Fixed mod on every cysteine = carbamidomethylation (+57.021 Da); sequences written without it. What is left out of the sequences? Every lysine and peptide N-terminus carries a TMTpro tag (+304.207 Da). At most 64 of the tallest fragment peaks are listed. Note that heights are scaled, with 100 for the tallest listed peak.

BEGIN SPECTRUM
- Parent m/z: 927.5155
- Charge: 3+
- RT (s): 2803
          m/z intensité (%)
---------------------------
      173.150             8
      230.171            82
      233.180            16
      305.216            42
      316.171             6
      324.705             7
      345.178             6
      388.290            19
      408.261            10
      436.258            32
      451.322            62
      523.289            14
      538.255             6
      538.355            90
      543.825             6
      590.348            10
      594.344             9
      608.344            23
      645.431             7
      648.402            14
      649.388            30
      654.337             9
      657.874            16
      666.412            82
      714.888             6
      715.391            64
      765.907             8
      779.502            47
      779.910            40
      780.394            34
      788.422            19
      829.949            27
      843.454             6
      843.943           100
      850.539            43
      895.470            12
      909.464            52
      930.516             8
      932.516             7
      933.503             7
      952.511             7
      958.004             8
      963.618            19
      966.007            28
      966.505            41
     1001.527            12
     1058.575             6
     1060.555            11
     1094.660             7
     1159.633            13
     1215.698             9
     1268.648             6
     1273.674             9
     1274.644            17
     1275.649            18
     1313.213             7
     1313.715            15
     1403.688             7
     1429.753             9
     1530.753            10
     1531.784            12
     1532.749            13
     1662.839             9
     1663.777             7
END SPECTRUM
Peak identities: 305.216 = intact tag | 316.171 = int(MLA) | 324.705 = y3-H2O 2+ | 408.261 = a1 | 436.258 = b1 | 451.322 = y1 | 523.289 = b2 | 538.355 = y2 | 543.825 = b4 2+ | 608.344 = b5 2+ | 648.402 = y3-H2O | 649.388 = y3-NH3 | 654.337 = b3 | 657.874 = b6 2+ | 666.412 = y3 | 715.391 = b7 2+ | 779.502 = y4 | 779.910 = b8 2+ | 843.943 = b9 2+ | 850.539 = y5 | 909.464 = b10 2+ | 963.618 = y6 | 966.007 = b11 2+ | 966.505 = b11 2+ isotope | 1001.527 = b12 2+ | 1094.660 = y7
Suggested sequence: MSMKEVDEQMLAIQSK (prob. 0.99)
Modifications: only the fixed ones | Molecular formula: C101[13C]21H209N23[15N]6O36S3 | Theoretical neutral mass: 2779.5104 Da | Precursor error: +5.1 ppm | Protein match: Tubulin beta-3 chain (Tubb3, Q9ERD7) | Location: 321-336 | Measured neutral mass: 2779.525 Da

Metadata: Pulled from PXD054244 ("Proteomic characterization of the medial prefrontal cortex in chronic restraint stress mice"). Derived from Mus musculus. The sample: material: medial prefrontal cortex. Peptides were generated by digestion with trypsin. What were the spectra measured on? Orbitrap Fusion Lumos.